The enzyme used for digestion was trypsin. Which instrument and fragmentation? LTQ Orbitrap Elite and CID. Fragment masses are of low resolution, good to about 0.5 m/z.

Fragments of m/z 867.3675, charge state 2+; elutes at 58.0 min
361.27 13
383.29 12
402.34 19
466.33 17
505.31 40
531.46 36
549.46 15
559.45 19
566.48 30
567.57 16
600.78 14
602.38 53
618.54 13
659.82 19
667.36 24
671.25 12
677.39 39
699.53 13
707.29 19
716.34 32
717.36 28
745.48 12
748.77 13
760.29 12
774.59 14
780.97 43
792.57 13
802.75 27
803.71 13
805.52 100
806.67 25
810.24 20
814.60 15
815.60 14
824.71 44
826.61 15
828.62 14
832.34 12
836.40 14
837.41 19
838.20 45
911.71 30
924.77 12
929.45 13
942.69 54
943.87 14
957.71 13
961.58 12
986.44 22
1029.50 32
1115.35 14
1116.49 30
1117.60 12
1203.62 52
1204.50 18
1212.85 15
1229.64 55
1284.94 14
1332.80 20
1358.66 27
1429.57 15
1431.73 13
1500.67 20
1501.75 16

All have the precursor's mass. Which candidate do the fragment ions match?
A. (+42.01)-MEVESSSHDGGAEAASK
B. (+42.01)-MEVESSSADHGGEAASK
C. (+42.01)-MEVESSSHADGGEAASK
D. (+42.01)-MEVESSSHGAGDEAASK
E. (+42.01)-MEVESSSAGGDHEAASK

Final answer: D, (+42.01)-MEVESSSHGAGDEAASK.

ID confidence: 0.99
Assigned peaks:
505.31 → y5
677.39 → y7
805.52 → y9
942.69 → y10
1029.50 → y11
1116.49 → y12
1203.62 → y13
602.38 → y13++
1332.80 → y14
1431.73 → y15
716.34 → y15++
780.97 → y16++
402.34 → b3
531.46 → b4
618.54 → b5
792.57 → b7
929.45 → b8
986.44 → b9
1229.64 → b12
1358.66 → b13
1429.57 → b14
1500.67 → b15
774.59 → b7-H2O
806.67 → y9 M+1
943.87 → y10 M+1
1117.60 → y12 M+1
1204.50 → y13 M+1
1501.75 → b15 M+1